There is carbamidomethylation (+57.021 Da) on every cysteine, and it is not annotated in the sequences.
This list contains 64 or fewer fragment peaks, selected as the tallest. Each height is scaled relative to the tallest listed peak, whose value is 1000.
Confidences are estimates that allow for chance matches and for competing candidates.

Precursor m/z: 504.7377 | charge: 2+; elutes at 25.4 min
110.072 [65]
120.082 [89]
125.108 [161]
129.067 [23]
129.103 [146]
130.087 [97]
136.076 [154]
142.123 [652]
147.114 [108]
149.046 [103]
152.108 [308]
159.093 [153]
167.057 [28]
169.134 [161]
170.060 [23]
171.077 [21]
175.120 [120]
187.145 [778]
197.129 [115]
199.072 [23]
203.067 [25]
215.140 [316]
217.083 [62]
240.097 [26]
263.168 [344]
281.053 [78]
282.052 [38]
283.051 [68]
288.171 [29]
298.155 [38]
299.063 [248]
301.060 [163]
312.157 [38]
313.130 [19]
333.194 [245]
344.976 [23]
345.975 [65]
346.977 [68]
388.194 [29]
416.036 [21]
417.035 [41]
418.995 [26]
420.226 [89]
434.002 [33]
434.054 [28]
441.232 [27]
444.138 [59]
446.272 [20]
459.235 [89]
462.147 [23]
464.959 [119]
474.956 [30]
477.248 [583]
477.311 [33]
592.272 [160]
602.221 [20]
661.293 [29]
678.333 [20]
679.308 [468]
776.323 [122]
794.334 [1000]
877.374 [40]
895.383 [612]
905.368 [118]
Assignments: 129.103 y1-H2O, 130.087 y1-NH3, 147.114 y1, 159.093 imm W, 187.145 a2, 197.129 b2-H2O, 199.072 int TD-H2O, 203.067 int DS, 215.140 b2, 217.083 int TD, 312.157 b3-H2O, 333.194 y2, 420.226 y3, 459.235 y4-H2O, 477.248 y4, 592.272 y5, 661.293 y6-H2O, 679.308 y6, 776.323 y7-H2O, 794.334 y7, 877.374 y8-H2O, 895.383 y8
Plausible peptides: {"LTDSDGSWK": "99%"}
Modifications: none
Theoretical neutral mass: 1007.4560 Da
Precursor error: +4.8 ppm
Intensity explained: 58%
Observed mass: 1007.461 Da

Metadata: The material is from Homo sapiens. Dissociation method: HCD.